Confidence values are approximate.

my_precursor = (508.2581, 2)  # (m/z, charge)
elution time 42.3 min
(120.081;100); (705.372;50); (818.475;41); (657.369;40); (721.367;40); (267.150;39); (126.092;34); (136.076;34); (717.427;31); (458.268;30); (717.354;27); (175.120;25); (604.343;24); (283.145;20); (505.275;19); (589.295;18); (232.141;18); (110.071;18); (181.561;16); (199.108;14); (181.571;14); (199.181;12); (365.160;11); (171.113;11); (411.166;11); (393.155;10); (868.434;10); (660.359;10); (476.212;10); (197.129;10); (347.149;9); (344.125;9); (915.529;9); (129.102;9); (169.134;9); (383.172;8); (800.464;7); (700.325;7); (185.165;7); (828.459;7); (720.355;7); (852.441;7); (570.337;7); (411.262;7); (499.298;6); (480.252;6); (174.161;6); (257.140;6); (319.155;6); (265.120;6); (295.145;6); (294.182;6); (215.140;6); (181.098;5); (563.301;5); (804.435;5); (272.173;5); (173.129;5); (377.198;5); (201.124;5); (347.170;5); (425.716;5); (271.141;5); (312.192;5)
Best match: FFGTK(+42.01)AM(+15.99)R, fairly confident, 95%
Monoisotopic mass: 1014.4957 Da
Precursor mass error: +5.9 ppm
Share of listed intensity explained: 33%
Precursor neutral mass: 1014.502 Da
Residues the ladder does not order: G3-T4, K5-M7
Peak labels:
| m/z | ion |
|---|---|
| 175.120 | y1 |
| 563.301 | y4 |
| 721.367 | y6 |
| 868.434 | y7 |
| 295.145 | b2 |
| 499.298 | y4-CH4SO |
| 657.369 | y6-CH4SO |
| 804.435 | y7-CH4SO |
| 425.716 | y7-H2O++ |
| 267.150 | a2 |
| 120.081 | imm. F |
| 126.092 | imm. K(ac)-NH3 |

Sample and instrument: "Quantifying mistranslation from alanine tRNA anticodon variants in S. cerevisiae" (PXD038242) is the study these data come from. Sample source (organism): Saccharomyces cerevisiae. Sample conditions: material: cells; medium: medium lacking leucine and uracil. enzyme=trypsin. Instrument used: Orbitrap Eclipse. Fragmentation used: HCD.